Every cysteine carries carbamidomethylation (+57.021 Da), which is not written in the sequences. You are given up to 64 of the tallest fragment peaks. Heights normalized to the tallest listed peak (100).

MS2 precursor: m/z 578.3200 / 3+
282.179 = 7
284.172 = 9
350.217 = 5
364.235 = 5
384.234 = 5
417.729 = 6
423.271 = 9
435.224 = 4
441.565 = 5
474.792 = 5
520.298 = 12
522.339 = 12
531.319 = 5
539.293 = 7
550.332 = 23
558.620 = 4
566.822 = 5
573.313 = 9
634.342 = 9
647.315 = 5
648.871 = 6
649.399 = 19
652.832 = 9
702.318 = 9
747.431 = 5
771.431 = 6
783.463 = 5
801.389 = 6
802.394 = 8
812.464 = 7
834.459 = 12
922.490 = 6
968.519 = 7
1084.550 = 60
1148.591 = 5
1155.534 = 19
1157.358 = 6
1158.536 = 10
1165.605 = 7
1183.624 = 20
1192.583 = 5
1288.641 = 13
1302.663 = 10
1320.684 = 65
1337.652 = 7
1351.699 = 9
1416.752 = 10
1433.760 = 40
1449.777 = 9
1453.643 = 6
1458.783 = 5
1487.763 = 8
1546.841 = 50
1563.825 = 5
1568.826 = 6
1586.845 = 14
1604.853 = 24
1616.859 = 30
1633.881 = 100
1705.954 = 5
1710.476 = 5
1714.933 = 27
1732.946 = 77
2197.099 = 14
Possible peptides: {"VSILHVYSSLNHVHK": "secure"}
PTMs: none; Formula: C79H125N23O21; Explained intensity: 69%; Cleavages seen: 13 of 14; Cleavage: one end was not made by the enzyme; Order not shown by the fragments: H12-V13
Assigned peaks: y2 at 284.172, y4 at 520.298, y5 at 634.342, y6 at 747.431, y7 at 834.459, y7 2+ at 417.729, y9 at 1084.550, y10 at 1183.624, y11 at 1320.684, y12 at 1433.760, y13 at 1546.841, y14 at 1633.881, b5 at 550.332, b6 at 649.399, b7 at 812.464, b13 at 1449.777, b14 at 1586.845, y10-H2O at 1165.605, y11-H2O at 1302.663, y12-NH3 at 1416.752, y14-NH3 at 1616.859, b3-H2O at 282.179, b9-H2O at 968.519, b14-H2O at 1568.826, a5 at 522.339, prec at 1732.946, internal LHV at 350.217, internal ILH at 364.235

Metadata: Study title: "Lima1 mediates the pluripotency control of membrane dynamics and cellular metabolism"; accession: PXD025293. Sample species: Mus musculus. Sample conditions: treatment: proximity-dependent biotinylation of Lima1 interactors; extract: anti-biotin antibody enrichment of biotinylated peptides. Proteins were proteolysed with trypsin. Measured on timsTOF Pro. The software merged each recognised isotope cluster into one peak at charge 1.